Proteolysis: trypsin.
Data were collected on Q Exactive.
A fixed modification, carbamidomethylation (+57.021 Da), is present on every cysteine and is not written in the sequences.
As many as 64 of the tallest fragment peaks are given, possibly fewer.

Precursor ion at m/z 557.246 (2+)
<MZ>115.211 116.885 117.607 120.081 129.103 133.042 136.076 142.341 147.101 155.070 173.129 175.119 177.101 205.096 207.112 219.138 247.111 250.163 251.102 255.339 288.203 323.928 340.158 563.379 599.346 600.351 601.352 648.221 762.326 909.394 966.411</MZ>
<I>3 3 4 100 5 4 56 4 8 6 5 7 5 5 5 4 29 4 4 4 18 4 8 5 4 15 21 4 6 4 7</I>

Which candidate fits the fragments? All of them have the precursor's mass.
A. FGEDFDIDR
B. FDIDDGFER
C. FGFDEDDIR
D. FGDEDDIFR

FGFDEDDIR, choice C. In terms of matched b and y ions, the counts are 4 for A, 2 for B, 6 for C and 4 for D.

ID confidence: 99%
Assigned peaks:
ion	m/z
immonium F	120.081
y1	175.119
a2	177.101
b2	205.096
y2	288.203
y6	762.326
y7	909.394
y8	966.411